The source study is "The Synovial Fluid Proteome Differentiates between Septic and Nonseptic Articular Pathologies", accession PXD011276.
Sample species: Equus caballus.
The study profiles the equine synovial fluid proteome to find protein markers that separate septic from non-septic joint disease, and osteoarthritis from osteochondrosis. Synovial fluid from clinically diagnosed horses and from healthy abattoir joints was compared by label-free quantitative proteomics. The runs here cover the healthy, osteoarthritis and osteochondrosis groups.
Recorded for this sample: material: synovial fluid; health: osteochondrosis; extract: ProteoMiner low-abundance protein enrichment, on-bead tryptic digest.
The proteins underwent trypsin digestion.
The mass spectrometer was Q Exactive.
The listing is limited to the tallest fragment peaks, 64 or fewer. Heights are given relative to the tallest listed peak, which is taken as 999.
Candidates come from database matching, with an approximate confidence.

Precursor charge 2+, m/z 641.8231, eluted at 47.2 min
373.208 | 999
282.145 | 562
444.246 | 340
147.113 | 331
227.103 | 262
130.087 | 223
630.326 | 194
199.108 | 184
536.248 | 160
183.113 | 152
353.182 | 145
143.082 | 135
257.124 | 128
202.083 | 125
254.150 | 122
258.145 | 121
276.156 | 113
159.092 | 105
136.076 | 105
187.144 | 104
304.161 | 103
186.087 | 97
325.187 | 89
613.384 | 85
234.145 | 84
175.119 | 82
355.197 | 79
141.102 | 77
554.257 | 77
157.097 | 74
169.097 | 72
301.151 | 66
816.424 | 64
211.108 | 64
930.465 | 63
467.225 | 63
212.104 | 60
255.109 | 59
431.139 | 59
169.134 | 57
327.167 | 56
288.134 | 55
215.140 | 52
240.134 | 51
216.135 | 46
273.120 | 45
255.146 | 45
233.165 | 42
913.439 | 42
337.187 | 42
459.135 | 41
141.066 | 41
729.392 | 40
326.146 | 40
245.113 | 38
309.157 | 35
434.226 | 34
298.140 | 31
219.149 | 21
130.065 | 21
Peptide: (pyro)-QVAANSVWAPEK
P(correct): 99%
Other contenders: -
Explained intensity: 79%; Cleavages seen: 10 of 11; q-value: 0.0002
Ions assigned: 130.087 y(1)-17, 141.102 internal AP-28, 143.082 internal AA, 147.113 y(1), 159.092 Imm-W, 169.097 internal AP, 183.113 a(2), 186.087 internal AN, 199.108 internal PE-28, 202.083 internal NS, 211.108 b(2), 227.103 internal PE, 254.150 a(3), 255.109 internal ANS-18, 257.124 internal AAN, 258.145 y(2)-18, 273.120 internal ANS, 276.156 y(2), 282.145 b(3), 298.140 internal APE, 301.151 internal NSV, 325.187 a(4), 353.182 b(4), 355.197 y(3)-18, 373.208 y(3), 444.246 y(4), 467.225 b(5), 536.248 b(6)-18, 554.257 b(6), 630.326 y(5), 729.392 y(6), 816.424 y(7), 913.439 y(8)-17, 930.465 y(8)